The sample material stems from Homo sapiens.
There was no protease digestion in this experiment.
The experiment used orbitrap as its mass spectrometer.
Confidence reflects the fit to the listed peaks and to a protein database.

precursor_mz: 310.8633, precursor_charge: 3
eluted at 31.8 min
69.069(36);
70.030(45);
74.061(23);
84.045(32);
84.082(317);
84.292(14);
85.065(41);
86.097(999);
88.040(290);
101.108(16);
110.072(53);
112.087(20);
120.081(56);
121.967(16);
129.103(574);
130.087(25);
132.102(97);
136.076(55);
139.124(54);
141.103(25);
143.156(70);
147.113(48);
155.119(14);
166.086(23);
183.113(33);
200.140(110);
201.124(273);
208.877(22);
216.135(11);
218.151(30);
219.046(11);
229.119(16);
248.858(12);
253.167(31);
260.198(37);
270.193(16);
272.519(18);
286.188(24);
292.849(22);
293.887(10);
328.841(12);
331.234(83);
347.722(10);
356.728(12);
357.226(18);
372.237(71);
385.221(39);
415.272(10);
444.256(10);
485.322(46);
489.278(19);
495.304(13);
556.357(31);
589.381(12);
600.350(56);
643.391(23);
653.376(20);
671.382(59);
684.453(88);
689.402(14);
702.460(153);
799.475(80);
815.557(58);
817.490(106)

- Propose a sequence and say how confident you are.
  DLRSKAKI
ID confidence: fairly high

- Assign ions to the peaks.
  84.08 is imm K-NH3, 86.10 is imm L/I, 88.04 is a1, 101.11 is imm K, 112.09 is imm R-NH3, 132.10 is y1, 200.14 is KA internal, 201.12 is a2, 216.14 is SK internal, 229.12 is b2, 260.20 is y2, 270.19 is LR internal, 272.52 is y7^3+, 331.23 is y3, 357.23 is a3, 372.24 is RSK internal, 385.22 is b3, 485.32 is LRSK internal, 600.35 is b5, 643.39 is a6, 653.38 is b6-H2O, 671.38 is b6, 684.45 is y6-H2O, 702.46 is y6, 799.48 is b7, 815.56 is y7